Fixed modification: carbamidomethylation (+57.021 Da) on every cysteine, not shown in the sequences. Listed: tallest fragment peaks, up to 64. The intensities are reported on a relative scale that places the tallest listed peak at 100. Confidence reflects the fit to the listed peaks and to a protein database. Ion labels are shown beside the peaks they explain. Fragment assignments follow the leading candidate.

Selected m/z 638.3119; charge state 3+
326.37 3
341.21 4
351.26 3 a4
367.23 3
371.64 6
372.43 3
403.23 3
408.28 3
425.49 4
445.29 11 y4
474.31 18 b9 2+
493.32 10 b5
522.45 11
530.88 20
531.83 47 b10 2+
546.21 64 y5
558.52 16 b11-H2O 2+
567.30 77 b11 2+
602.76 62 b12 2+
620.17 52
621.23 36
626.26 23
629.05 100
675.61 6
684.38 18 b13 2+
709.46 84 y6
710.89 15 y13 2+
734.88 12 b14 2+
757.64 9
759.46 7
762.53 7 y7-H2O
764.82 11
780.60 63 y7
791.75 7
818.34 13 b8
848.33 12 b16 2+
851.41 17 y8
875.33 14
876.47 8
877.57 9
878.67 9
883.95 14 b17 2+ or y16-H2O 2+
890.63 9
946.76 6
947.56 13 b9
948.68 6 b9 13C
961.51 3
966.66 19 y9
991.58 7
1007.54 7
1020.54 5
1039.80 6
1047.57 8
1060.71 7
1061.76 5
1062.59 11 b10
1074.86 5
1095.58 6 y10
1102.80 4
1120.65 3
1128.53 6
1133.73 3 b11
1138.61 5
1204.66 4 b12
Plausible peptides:
#1 AGLHNPPMEDAAYTNIAK (99%)
Mods: none
Molecular formula: C83H129N23O27S
Calculated mass: 1911.9149 Da
Bonds covered: 9 of 17
Taxon: Staphylococcus aureus
Neutral mass: 1911.914 Da
Residues the ladder does not order: A1-N5, P6-M8, N15-I16, A17-K18

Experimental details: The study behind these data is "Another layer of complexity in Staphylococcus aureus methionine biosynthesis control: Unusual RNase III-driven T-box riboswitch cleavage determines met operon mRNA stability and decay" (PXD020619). Source species: Staphylococcus aureus subsp. aureus str. Newman. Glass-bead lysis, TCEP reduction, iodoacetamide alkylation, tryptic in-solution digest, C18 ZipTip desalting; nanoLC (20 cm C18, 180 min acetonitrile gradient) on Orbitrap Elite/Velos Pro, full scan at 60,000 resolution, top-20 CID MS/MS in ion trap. Recorded for this sample: strain: Newman; material: cells; medium: chemically defined medium without methionine; treatment: methionine addition after methionine deprivation; dose: 10 mM methionine. The digest was prepared with trypsin. Fragment tolerance: 0.5 m/z.